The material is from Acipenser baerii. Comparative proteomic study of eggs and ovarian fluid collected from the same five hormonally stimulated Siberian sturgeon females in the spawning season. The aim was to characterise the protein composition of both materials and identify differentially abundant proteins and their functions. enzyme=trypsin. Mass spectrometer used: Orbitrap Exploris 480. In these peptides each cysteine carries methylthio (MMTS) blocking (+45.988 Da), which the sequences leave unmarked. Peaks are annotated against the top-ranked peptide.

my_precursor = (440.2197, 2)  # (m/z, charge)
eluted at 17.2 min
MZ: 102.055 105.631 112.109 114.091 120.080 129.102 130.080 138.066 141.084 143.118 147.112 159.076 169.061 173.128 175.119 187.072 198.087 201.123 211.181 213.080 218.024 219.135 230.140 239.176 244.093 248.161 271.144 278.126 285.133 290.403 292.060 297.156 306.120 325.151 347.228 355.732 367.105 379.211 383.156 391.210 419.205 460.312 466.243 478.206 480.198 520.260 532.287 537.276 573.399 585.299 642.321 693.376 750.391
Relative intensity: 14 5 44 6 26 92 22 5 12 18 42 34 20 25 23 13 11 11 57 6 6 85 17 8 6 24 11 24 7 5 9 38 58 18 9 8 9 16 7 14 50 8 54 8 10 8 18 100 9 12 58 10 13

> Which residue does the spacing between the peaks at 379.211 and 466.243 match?
Difference 87.032, in line with serine (S) (residue mass 87.032).

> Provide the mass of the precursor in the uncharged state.
Computed: 878.425 Da. Method: (m/z − 1.00728) × 2.

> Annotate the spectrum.
a1: 102.055
F immonium: 120.080
a2: 159.076
b2-H2O: 169.061
y1: 175.119
b2: 187.072
b3: 244.093
b4-H2O: 325.151
y3: 379.211
y4: 466.243
y5-NH3: 520.260
y5: 537.276
y7: 693.376
y8: 750.391

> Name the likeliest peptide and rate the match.
EGGVASGFR (prob. 99%)

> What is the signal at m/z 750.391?
That peak, m/z 750.391, is y8: the last 8 residues (GGVASGFR), charge 1+.